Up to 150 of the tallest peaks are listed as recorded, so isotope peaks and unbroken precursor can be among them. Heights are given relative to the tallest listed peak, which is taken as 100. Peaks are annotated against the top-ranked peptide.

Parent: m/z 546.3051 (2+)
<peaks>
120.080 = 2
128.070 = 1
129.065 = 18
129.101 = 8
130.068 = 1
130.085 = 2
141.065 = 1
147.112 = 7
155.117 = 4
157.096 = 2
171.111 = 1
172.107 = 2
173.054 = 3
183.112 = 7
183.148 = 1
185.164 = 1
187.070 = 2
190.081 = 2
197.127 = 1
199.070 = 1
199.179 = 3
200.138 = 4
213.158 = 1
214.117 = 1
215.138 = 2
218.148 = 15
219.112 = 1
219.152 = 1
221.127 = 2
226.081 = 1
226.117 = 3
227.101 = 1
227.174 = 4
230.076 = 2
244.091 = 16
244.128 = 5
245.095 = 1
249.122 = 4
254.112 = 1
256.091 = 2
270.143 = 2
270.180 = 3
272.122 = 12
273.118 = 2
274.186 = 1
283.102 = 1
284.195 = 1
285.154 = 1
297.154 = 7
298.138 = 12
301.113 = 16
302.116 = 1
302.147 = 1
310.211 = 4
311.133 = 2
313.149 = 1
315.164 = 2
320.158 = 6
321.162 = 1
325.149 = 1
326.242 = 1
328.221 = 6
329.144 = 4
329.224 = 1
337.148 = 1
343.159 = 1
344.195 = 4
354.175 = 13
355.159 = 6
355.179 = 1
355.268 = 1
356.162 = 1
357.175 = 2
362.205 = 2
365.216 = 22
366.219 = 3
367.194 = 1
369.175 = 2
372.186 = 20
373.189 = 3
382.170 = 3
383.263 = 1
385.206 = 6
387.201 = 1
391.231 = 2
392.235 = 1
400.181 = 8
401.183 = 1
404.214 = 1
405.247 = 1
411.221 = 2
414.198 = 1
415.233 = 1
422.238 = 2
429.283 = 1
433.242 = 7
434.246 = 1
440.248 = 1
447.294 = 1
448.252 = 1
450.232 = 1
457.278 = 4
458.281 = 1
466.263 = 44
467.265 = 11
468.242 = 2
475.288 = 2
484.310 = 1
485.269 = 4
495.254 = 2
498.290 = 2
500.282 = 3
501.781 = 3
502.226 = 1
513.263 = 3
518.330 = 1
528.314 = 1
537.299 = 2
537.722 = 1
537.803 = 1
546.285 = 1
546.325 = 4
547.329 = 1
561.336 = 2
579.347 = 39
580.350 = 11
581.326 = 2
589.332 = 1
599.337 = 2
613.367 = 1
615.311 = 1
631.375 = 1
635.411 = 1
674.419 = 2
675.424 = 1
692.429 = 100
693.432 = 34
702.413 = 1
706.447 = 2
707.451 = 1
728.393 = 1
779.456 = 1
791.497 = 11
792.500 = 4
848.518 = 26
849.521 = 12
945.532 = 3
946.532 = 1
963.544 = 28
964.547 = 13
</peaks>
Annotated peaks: y1 (147.112), y2 (218.148), y3 (365.216), y4 (466.263), y5 (579.347), y6 (692.429), y7 (791.497), y8 (848.518), y9 (963.544), b2 (129.065), b3 (244.091), b4 (301.113), b5 (400.181), b6 (513.263), y1-H2O (129.101), y1-NH3 (130.085), y2-H2O (200.138), y4-H2O (448.252), y5-H2O (561.336), y6-H2O (674.419), y9-H2O (945.532), b3-H2O (226.081), b4-H2O (283.102), b5-H2O (382.170), b6-H2O (495.254), a4 (273.118), a5 (372.186), a6 (485.269), parent-H2O(2+) (537.299), int GV (157.096), int DG (173.054), int VL-CO (185.164), int AD (187.070), int IT-H2O (197.127), int LI-CO (199.179), int VL (213.158), int IT (215.138), int FA (219.112), int TF-CO (221.127), int LI (227.174), int TF (249.122), int GVL (270.180), int DGV (272.122), int TFA-H2O (302.147), int LIT-H2O (310.211), int TFA (320.158), int VLI (326.242), int LIT (328.221), int ADGV (343.159), int ITF-H2O (344.195), int ITF (362.205), int GVLI (383.263), int DGVL (385.206), int ITFA (433.242), int LITF (475.288), immonium F (120.080), b2 13C (130.068), y2 13C (219.152), b3 13C (245.095), b4 13C (302.116), int TFA 13C (321.162), int LIT 13C (329.224), y3 13C (366.219), a5 13C (373.189), b5 13C (401.183), int ITFA 13C (434.246), y4 13C (467.265), parent-H2O(2+) 13C (537.803), y5 13C (580.350), y6-H2O 13C (675.424), y6 13C (693.432), y7 13C (792.500), y8 13C (849.521), y9-H2O 13C (946.532), y9 13C (964.547)
Shortlist:
- GADGVLITFAK (99%)
Formula: C50H82N12O15 | Monoisotopic mass: 1090.6023 Da | Precursor error: -6.1 ppm | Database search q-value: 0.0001 | Measured neutral mass: 1090.596 Da | Order not fixed by the main ion series: G1-A2

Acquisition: Digestion protease: trypsin. Peptides were fragmented with HCD and the spectra were recorded on Orbitrap Fusion Lumos.